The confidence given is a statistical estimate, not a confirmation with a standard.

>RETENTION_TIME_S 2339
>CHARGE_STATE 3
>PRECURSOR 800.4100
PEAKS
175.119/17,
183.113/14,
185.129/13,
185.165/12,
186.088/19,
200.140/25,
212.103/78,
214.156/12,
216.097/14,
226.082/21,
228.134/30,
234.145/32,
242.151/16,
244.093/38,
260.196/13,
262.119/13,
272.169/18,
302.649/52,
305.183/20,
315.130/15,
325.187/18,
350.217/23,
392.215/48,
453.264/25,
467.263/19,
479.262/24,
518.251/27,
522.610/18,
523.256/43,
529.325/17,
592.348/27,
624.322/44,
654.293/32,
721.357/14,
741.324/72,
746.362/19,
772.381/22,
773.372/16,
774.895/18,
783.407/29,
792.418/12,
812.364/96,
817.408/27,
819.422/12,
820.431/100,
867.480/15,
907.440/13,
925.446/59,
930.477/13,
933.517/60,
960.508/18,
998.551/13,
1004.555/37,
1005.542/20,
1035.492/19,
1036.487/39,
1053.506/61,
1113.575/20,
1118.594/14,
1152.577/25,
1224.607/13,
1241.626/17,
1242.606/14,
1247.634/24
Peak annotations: 820.431 [b8], 812.364 [y8], 741.324 [y7], 1053.506 [y10], 933.517 [b9], 925.446 [y9], 392.215 [y4], 624.322 [b12²⁺], 523.256 [y5], 1036.487 [y10-NH3], 244.093 [int(NE)], 1004.555 [b10], 234.145 [y2], 654.293 [y6], 228.134 [int(NI)], 518.251 [y10-H2O²⁺], 592.348 [b5], 1152.577 [y11], 200.140 [int(NI-CO)], 479.262 [b4], 1247.634 [b12], 350.217 [b3], 226.082 [int(NE-H2O)], 305.183 [y3], 186.088 [int(AN)], 1035.492 [y10-H2O], 467.263 [b9²⁺], 325.187 [b6²⁺], 242.151 [int(QL)], 315.130 [int(ANE)], 216.097 [int(NE-CO)], 1118.594 [b11], 907.440 [y9-H2O], 930.477 [b18-NH3²⁺], 185.129 [int(IA)], 214.156 [int(QL-CO)], 185.165 [a2]
Potential peptides: {"VLHELGGNIANEVQLASMMSASK": "secure, 99%"}
Mods: none
Molecular formula: C101H171N29O34S2
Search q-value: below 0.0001
Taxon: Echinococcus multilocularis
Residues whose order the peaks leave open: V1-H3, G7-N8, S22-K23

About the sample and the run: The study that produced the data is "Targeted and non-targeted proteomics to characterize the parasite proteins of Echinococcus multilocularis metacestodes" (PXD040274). Biological source: Echinococcus multilocularis. Experimental condition: material: metacestode vesicle tissue; method: nanoLC C18, Q Exactive, data-dependent label-free. Digest: trypsin. Precursors were fragmented using HCD.